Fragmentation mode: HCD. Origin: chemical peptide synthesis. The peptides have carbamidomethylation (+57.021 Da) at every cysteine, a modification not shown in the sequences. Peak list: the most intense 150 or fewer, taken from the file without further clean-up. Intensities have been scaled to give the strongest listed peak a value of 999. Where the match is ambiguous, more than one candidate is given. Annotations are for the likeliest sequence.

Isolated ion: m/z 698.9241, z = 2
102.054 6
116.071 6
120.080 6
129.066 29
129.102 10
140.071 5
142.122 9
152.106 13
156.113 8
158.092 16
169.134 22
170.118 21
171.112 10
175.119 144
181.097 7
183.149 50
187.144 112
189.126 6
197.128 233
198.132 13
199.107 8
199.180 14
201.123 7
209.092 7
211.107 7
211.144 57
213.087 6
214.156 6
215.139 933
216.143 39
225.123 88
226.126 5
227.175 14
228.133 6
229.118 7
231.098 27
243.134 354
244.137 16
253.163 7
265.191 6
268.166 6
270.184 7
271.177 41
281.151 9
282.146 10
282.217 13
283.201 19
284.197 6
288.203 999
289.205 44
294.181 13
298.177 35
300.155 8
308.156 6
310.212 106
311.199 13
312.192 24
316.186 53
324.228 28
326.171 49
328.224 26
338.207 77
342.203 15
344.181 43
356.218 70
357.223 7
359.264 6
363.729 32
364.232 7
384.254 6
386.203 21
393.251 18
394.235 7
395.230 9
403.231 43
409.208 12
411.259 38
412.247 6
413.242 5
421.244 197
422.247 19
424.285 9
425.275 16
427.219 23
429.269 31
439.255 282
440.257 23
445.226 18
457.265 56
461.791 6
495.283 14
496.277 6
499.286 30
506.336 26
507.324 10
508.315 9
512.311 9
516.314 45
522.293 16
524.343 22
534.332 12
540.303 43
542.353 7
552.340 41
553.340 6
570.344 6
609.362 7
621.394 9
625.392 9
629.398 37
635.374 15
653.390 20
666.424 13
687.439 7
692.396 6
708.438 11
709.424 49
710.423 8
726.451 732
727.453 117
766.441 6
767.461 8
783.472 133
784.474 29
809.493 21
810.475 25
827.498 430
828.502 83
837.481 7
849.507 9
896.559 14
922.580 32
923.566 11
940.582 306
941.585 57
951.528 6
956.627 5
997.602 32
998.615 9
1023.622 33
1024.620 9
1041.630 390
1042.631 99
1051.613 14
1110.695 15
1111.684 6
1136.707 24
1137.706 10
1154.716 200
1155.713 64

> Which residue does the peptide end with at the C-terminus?
R = arginine.

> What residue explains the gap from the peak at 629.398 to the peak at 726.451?
The spacing comes out at 97.053. That corresponds to proline (P), residue mass 97.053.

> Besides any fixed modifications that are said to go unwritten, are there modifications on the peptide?
No modification to report.

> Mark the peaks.
102.054 → a1
158.092 → y1-17
171.112 → int(TP-28)
175.119 → y1
181.097 → int(TP-18)
183.149 → int(PI-28)
199.107 → int(TP)
199.180 → int(IL-28)
201.123 → int(LD-28)
211.144 → int(PI)
215.139 → a2
216.143 → a2 isotope
225.123 → b2-18
226.126 → b2-18 isotope
227.175 → int(IL)
229.118 → int(LD)
243.134 → b2
244.137 → b2 isotope
271.177 → y2-17
288.203 → y2
289.205 → y2 isotope
294.181 → int(LTP-18)
298.177 → int(TLT-18)
312.192 → int(LTP)
316.186 → int(TLT)
324.228 → int(PIL)
328.224 → a3
338.207 → b3-18
342.203 → int(ILD)
356.218 → b3
357.223 → b3 isotope
363.729 → y6^2+
364.232 → y6^2+ isotope
386.203 → y3-17
403.231 → y3
413.242 → int(TLTP)
425.275 → int(LTPI)
429.269 → a4
439.255 → b4-18
440.257 → b4-18 isotope
457.265 → b4
461.791 → y8-18^2+
499.286 → y4-17
512.311 → y9-18^2+
516.314 → y4
542.353 → a5
552.340 → b5-18
553.340 → b5-18 isotope
570.344 → b5
625.392 → y11-18^2+
629.398 → y5
653.390 → b6-18
708.438 → y6-18
709.424 → y6-17
710.423 → y6-17 isotope
726.451 → y6
727.453 → y6 isotope
809.493 → y7-18
810.475 → y7-17
827.498 → y7
828.502 → y7 isotope
922.580 → y8-18
940.582 → y8
941.585 → y8 isotope
1023.622 → y9-18
1024.620 → y9-18 isotope
1041.630 → y9
1042.631 → y9 isotope
1136.707 → y10-18
1137.706 → y10-18 isotope
1154.716 → y10
1155.713 → y10 isotope

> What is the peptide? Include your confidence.
EILTLTPILDIR (prob. 99%)

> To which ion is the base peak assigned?
m/z 288.203 = y2; the last 2 residues (IR), charge 1+.

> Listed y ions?
y1, y2, y3, y4, y5, y6, y7, y8, y9 and y10.

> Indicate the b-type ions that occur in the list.
b2, b3, b4 and b5.